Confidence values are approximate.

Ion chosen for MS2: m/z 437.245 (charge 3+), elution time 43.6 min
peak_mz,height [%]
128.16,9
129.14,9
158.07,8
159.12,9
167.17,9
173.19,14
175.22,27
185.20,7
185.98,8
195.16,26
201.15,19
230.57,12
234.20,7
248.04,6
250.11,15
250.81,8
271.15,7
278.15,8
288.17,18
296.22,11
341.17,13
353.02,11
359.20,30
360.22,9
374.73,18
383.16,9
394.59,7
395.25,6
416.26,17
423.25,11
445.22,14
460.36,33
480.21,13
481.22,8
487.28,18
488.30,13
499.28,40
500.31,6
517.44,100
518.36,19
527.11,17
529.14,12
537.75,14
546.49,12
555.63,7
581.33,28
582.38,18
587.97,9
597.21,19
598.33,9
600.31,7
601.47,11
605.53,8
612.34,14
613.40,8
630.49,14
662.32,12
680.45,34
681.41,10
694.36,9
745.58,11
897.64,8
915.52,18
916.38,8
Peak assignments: {"y1-NH3": 158.07, "a2": 173.19, "y1": 175.22, "b2": 201.15, "y2-NH3": 271.15, "y2": 288.17, "y3": 359.20, "y3 M+1": 360.22, "b4": 395.25, "y4": 460.36, "y5-H2O": 499.28, "y5": 517.44, "y5 M+1": 518.36, "y10++": 527.11, "y11++": 555.63, "y6": 630.49, "b7": 680.45, "b7 M+1": 681.41, "y7": 745.58, "y9-H2O": 897.64, "y9": 915.52, "y9 M+1": 916.38}
Interpretation: VTGHGLDLGTALR (confidence 0.99)
Explained intensity: 48%
From protein: Ribosome hibernation promoting factor (raiA, A0A1S1P060)
Species: Methylorubrum extorquens
Neutral mass: 1308.713 Da
Order taken from the database: V1-T2, G5-L6

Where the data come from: The sample under study is from Methylorubrum extorquens PA1. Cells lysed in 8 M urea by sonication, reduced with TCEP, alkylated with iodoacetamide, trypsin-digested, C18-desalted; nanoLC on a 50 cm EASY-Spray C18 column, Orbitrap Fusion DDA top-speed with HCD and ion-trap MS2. Experimental condition: strain: PA1; material: bacterial cells; setting: in planta (Arabidopsis thaliana phyllosphere). The proteins were cleaved with trypsin. The fragmentation method was HCD, and the measurements were made on Orbitrap Fusion. Fragment masses are of low resolution, good to about 0.5 m/z.